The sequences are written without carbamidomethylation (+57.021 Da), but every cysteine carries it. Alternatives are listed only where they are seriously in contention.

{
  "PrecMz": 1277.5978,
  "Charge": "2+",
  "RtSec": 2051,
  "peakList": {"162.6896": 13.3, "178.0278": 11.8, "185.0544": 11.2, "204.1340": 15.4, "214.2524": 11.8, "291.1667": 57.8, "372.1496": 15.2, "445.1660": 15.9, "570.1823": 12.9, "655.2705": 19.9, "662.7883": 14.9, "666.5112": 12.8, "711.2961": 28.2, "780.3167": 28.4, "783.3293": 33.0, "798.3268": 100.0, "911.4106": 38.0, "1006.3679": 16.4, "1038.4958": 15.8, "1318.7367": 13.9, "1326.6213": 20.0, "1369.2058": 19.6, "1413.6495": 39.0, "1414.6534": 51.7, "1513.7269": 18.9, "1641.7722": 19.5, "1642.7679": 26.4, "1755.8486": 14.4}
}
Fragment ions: 204.1340 (y2 +GK); 291.1667 (y3 +S); 711.2961 (y6 +SDW[Dioxidation]); 798.3268 (y7 +S); 911.4106 (y8 +I); 1326.6213 (y12); 1413.6495 (y13 +S); 1641.7722 (y15 +EV); 780.3167 (y7-H2O); 655.2705 (b6-NH3); 783.3293 (b7-NH3); 372.1496 (int. NEQ); 445.1660 (int. SNNE); 1414.6534 (y13 isotope); 1642.7679 (y15 isotope)
Best candidate: LNSNNEQIEVSSSQIISSDW[Dioxidation]SGK - about even, 40%

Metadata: The sample under study is from Flavobacterium johnsoniae UW101. Experimental condition: strain: UW101; extract: SDS-PAGE gel bands, trypsin digest. Enzyme used for proteolysis: trypsin. Tandem mass spectra were obtained on Orbitrap Fusion Lumos.